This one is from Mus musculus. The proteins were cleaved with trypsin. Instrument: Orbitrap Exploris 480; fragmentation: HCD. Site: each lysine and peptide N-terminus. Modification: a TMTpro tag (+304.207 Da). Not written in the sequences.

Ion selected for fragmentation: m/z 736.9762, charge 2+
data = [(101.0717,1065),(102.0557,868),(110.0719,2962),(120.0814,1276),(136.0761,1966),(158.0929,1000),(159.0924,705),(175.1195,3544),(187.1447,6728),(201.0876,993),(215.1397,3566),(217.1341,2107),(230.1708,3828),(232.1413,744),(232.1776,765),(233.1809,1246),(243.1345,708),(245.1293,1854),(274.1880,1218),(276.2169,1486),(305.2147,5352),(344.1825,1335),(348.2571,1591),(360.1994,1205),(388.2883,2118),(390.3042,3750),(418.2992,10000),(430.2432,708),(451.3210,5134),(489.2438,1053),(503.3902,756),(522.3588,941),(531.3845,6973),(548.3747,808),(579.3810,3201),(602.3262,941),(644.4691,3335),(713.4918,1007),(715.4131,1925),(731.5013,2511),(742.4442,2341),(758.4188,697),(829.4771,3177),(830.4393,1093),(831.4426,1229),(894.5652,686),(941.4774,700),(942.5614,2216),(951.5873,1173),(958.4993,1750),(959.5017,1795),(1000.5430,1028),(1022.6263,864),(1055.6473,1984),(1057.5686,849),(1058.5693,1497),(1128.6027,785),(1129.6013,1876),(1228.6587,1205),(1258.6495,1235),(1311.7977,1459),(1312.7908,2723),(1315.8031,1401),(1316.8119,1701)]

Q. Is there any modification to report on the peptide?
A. No, there is none to report.

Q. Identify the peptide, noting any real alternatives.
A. {"LLLSYGAK": "99%"}

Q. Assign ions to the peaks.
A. 418.30: b1; 531.38: b2; 305.21: intact tag; 451.32: y1; 390.30: a1; 644.47: b3; 579.38: y3; 829.48: y5; 731.50: b4; 742.44: y4; 942.56: y6; 1055.65: y7; 136.08: immonium Y; 951.59: b6; 713.49: b4-H2O; 522.36: y2; 1022.63: b7; 503.39: a2; 894.57: b5

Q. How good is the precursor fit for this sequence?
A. The m/z should be 736.9702 in theory, so the error is +8.1 ppm.

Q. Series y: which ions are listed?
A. y1, y2, y3, y4, y5, y6 and y7.

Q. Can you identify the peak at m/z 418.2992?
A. The signal at m/z 418.2992 corresponds to b1, namely the first residue (L), charge 1+.